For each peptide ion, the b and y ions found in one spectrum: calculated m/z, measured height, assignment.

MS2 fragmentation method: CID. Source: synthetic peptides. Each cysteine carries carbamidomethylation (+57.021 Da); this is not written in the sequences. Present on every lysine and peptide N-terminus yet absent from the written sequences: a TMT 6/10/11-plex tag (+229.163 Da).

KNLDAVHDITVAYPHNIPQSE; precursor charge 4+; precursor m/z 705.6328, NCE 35
m/z 235.092: 1.0 <y2>
m/z 451.263: 7.0 <b8 3+>
m/z 460.204: 12.0 <y4>
m/z 461.225: 3.0 <y8 2+>
m/z 465.295: 1.0 <b4 2+>
m/z 488.957: 3.0 <b9 3+>
m/z 522.640: 4.0 <b10 3+>
m/z 550.347: 4.0 <b6 2+>
m/z 555.663: 3.0 <b11 3+>
m/z 573.288: 2.0 <y5>
m/z 579.342: 15.0 <b12 3+>
m/z 618.877: 3.0 <b7 2+>
m/z 633.696: 4.0 <b13 3+>
m/z 669.325: 11.0 <y18 3+>
m/z 676.390: 3.0 <b8 2+>
m/z 678.333: 1.0 <y12 2+>
m/z 687.331: 1.0 <y6>
m/z 732.932: 1.0 <b9 2+>
m/z 749.748: 10.0 <b16 3+>
m/z 783.456: 2.0 <b10 2+>
m/z 787.442: 100.0 <b17 3+>
m/z 819.793: 2.0 <b18 3+>
m/z 824.390: 1.0 <y7>
m/z 832.990: 2.0 <b11 2+>
m/z 862.480: 9.0 <b19 3+>
m/z 868.509: 5.0 <b12 2+>
m/z 891.490: 5.0 <b20 3+>
m/z 921.442: 5.0 <y8>
m/z 950.041: 4.0 <b13 2+>
m/z 1084.506: 3.0 <y9>
m/z 1155.543: 2.0 <y10>

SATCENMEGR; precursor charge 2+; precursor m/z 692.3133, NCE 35
m/z 232.140: 45.0 <y2>
m/z 317.202: 25.0 <b1>
m/z 361.183: 6.0 <y3>
m/z 388.239: 24.0 <b2>
m/z 489.287: 28.0 <b3>
m/z 492.223: 9.0 <y4>
m/z 606.266: 77.0 <y5>
m/z 649.318: 29.0 <b4>
m/z 735.309: 11.0 <y6>
m/z 778.360: 75.0 <b5>
m/z 892.403: 62.0 <b6>
m/z 895.340: 23.0 <y7>
m/z 996.387: 38.0 <y8>
m/z 1023.444: 38.0 <b7>
m/z 1067.424: 41.0 <y9>
m/z 1152.486: 100.0 <b8>
m/z 1209.508: 26.0 <b9>

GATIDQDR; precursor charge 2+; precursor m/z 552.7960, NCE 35
m/z 175.119: 15.0 <y1>
m/z 287.192: 3.0 <b1>
m/z 290.146: 1.0 <y2>
m/z 358.229: 5.0 <b2>
m/z 418.204: 78.0 <y3>
m/z 459.276: 10.0 <b3>
m/z 533.231: 5.0 <y4>
m/z 572.361: 12.0 <b4>
m/z 646.315: 2.0 <y5>
m/z 687.387: 100.0 <b5>
m/z 747.363: 3.0 <y6>
m/z 815.446: 6.0 <b6>
m/z 818.400: 2.0 <y7>
m/z 930.473: 36.0 <b7>

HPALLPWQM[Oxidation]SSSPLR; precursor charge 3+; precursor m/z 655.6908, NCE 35
m/z 268.163: 5.0 <b3 2+>
m/z 280.164: 1.0 <y5 2+>
m/z 324.705: 17.0 <b4 2+>
m/z 367.229: 8.0 <b1>
m/z 381.247: 13.0 <b5 2+>
m/z 385.256: 6.0 <y3>
m/z 397.197: 2.0 <y7 2+>
m/z 429.774: 4.0 <b6 2+>
m/z 461.227: 3.0 <y8 2+>
m/z 472.288: 5.0 <y4>
m/z 522.813: 3.0 <b7 2+>
m/z 535.319: 7.0 <b3>
m/z 554.266: 1.0 <y9 2+>
m/z 559.320: 6.0 <y5>
m/z 586.843: 8.0 <b8 2+>
m/z 602.793: 100.0 <y10 2+>
m/z 646.352: 15.0 <y6>
m/z 648.403: 9.0 <b4>
m/z 703.876: 6.0 <b10 2+>
m/z 715.877: 2.0 <y12 2+>
m/z 747.392: 6.0 <b11 2+>
m/z 761.487: 54.0 <b5>
m/z 790.908: 6.0 <b12 2+>
m/z 793.387: 9.0 <y7>
m/z 799.922: 3.0 <y14 2+>
m/z 895.977: 9.0 <b14 2+>
m/z 921.446: 6.0 <y8>
m/z 1044.619: 2.0 <b7>
m/z 1107.525: 2.0 <y9>
m/z 1204.578: 16.0 <y10>

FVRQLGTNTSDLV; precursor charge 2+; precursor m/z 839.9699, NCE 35
m/z 377.239: 1.0 <b1>
m/z 476.307: 1.0 <b2>
m/z 573.335: 2.0 <b8 2+>
m/z 623.859: 1.0 <b9 2+>
m/z 632.408: 1.0 <b3>
m/z 667.375: 3.0 <b10 2+>
m/z 724.888: 100.0 <b11 2+>
m/z 760.467: 1.0 <b4>
m/z 781.430: 28.0 <b12 2+>
m/z 806.389: 1.0 <y8>
m/z 873.551: 3.0 <b5>
m/z 1031.620: 1.0 <b7>
m/z 1145.663: 1.0 <b8>
m/z 1203.633: 1.0 <y11>
m/z 1302.701: 1.0 <y12>

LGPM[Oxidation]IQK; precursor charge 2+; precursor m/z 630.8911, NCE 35
m/z 343.254: 88.9 <b1>
m/z 376.276: 66.7 <y1>
m/z 400.276: 66.7 <b2>
m/z 504.334: 55.6 <y2>
m/z 617.418: 33.3 <y3>
m/z 757.448: 22.2 <b5>
m/z 861.507: 33.3 <y5>
m/z 885.507: 33.3 <b6>
m/z 918.528: 100.0 <y6>

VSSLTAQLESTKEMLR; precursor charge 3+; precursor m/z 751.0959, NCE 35
m/z 288.203: 4.0 <y2>
m/z 329.239: 18.0 <b1>
m/z 416.271: 10.0 <b2>
m/z 419.243: 17.0 <y3>
m/z 453.276: 3.0 <y5 2+>
m/z 503.303: 14.0 <b3>
m/z 503.799: 7.0 <y6 2+>
m/z 547.315: 64.0 <y7 2+>
m/z 548.286: 9.0 <y4>
m/z 611.837: 6.0 <y8 2+>
m/z 616.387: 22.0 <b4>
m/z 668.379: 15.0 <y9 2+>
m/z 717.434: 20.0 <b5>
m/z 732.408: 32.0 <y10 2+>
m/z 767.927: 3.0 <y11 2+>
m/z 788.472: 16.0 <b6>
m/z 818.451: 15.0 <y12 2+>
m/z 852.501: 13.0 <b12 2+>
m/z 874.993: 15.0 <y13 2+>
m/z 905.544: 6.0 <y5>
m/z 916.530: 49.0 <b7>
m/z 918.509: 16.0 <y14 2+>
m/z 962.025: 100.0 <y15 2+>
m/z 982.542: 33.0 <b14 2+>
m/z 1006.592: 3.0 <y6>
m/z 1029.614: 14.0 <b8>
m/z 1039.084: 44.0 <b15 2+>
m/z 1093.624: 16.0 <y7>
m/z 1158.657: 15.0 <b9>
m/z 1222.666: 13.0 <y8>
m/z 1245.689: 1.0 <b10>
m/z 1335.750: 8.0 <y9>
m/z 1346.736: 4.0 <b11>
m/z 1463.809: 2.0 <y10>
m/z 1534.846: 3.0 <y11>
m/z 1635.894: 3.0 <y12>

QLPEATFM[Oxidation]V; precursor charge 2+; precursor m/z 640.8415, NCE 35
m/z 265.122: 48.5 <y2>
m/z 358.229: 6.1 <b1>
m/z 412.190: 39.4 <y3>
m/z 471.313: 48.5 <b2>
m/z 513.238: 24.2 <y4>
m/z 568.366: 9.1 <b3>
m/z 584.275: 24.2 <y5>
m/z 697.408: 18.2 <b4>
m/z 768.445: 39.4 <b5>
m/z 810.370: 36.4 <y7>
m/z 869.493: 57.5 <b6>
m/z 923.454: 3.0 <y8>
m/z 1016.561: 100.0 <b7>

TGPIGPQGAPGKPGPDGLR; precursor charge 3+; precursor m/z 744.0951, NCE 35
m/z 230.629: 4.0 <y4 2+>
m/z 331.218: 3.0 <b1>
m/z 345.224: 38.0 <y3>
m/z 388.239: 3.0 <b2>
m/z 460.251: 2.0 <y4>
m/z 557.304: 1.0 <y5>
m/z 598.376: 12.0 <b4>
m/z 611.859: 28.0 <y10 2+>
m/z 614.326: 1.0 <y6>
m/z 647.377: 4.0 <y11 2+>
m/z 655.398: 13.0 <b5>
m/z 675.888: 5.0 <y12 2+>
m/z 711.378: 21.0 <y7>
m/z 760.453: 21.0 <b12 2+>
m/z 788.444: 9.0 <y14 2+>
m/z 816.955: 11.0 <y15 2+>
m/z 837.491: 3.0 <b14 2+>
m/z 873.497: 1.0 <y16 2+>
m/z 880.509: 3.0 <b7>
m/z 886.017: 1.0 <b15 2+>
m/z 922.023: 10.0 <y17 2+>
m/z 937.530: 4.0 <b8>
m/z 943.530: 100.0 <b16 2+>
m/z 950.534: 13.0 <y18 2+>
m/z 972.041: 2.0 <b17 2+>
m/z 1008.568: 13.0 <b9>
m/z 1028.583: 13.0 <b18 2+>
m/z 1125.658: 1.0 <y9>
m/z 1162.642: 1.0 <b11>
m/z 1222.711: 11.0 <y10>
m/z 1350.769: 1.0 <y12>
m/z 1519.900: 1.0 <b12>

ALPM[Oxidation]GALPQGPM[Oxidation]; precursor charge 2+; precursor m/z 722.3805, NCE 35
m/z 263.106: 4.0 <y2>
m/z 301.207: 2.0 <b1>
m/z 320.127: 7.0 <y3>
m/z 414.291: 7.0 <b2>
m/z 545.239: 91.0 <y5>
m/z 658.323: 18.0 <y6>
m/z 786.381: 17.0 <y8>
m/z 899.522: 100.0 <b7>
m/z 1030.470: 7.0 <y10>
m/z 1124.634: 10.0 <b9>
m/z 1181.655: 8.0 <b10>

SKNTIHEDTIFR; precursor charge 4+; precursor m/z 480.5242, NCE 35
m/z 175.119: 3.0 <y1>
m/z 322.187: 11.0 <y2>
m/z 337.734: 4.0 <b2 2+>
m/z 380.569: 35.0 <b6 3+>
m/z 394.755: 8.0 <b3 2+>
m/z 423.584: 47.0 <b7 3+>
m/z 435.271: 6.0 <y3>
m/z 445.279: 75.0 <b4 2+>
m/z 459.227: 17.0 <y7 2+>
m/z 461.926: 43.0 <b8 3+>
m/z 495.608: 11.0 <b9 3+>
m/z 501.821: 100.0 <b5 2+>
m/z 533.303: 2.0 <b10 3+>
m/z 536.319: 22.0 <y4>
m/z 570.351: 33.0 <b6 2+>
m/z 582.326: 6.0 <b11 3+>
m/z 634.872: 2.0 <b7 2+>
m/z 651.346: 34.0 <y5>
m/z 742.909: 2.0 <b9 2+>
m/z 780.389: 35.0 <y6>
m/z 917.448: 9.0 <y7>

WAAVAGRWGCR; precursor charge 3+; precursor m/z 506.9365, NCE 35
m/z 175.119: 19.0 <y1>
m/z 289.629: 2.0 <y4 2+>
m/z 335.150: 7.0 <y2>
m/z 367.679: 2.0 <y5 2+>
m/z 392.171: 31.0 <y3>
m/z 396.190: 3.0 <y6 2+>
m/z 416.250: 19.0 <b1>
m/z 431.709: 6.0 <y7 2+>
m/z 471.280: 100.0 <b7 2+>
m/z 481.243: 7.0 <y8 2+>
m/z 487.287: 53.0 <b2>
m/z 516.761: 10.0 <y9 2+>
m/z 552.280: 48.0 <y10 2+>
m/z 558.324: 89.0 <b3>
m/z 564.319: 6.0 <b8 2+>
m/z 578.250: 71.0 <y4>
m/z 592.830: 19.0 <b9 2+>
m/z 657.392: 68.0 <b4>
m/z 672.845: 75.0 <b10 2+>
m/z 728.429: 19.0 <b5>
m/z 785.451: 11.0 <b6>
m/z 862.410: 1.0 <y7>

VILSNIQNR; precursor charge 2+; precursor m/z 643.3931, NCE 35
m/z 289.162: 3.0 <y2>
m/z 322.677: 2.0 <y5 2+>
m/z 329.239: 59.0 <b1>
m/z 366.193: 5.0 <y6 2+>
m/z 417.220: 5.0 <y3>
m/z 442.323: 52.0 <b2>
m/z 530.305: 8.0 <y4>
m/z 555.407: 39.0 <b3>
m/z 731.379: 45.0 <y6>
m/z 756.482: 40.0 <b5>
m/z 844.464: 61.0 <y7>
m/z 869.566: 30.0 <b6>
m/z 957.548: 100.0 <y8>
m/z 997.624: 20.0 <b7>
m/z 1111.667: 15.0 <b8>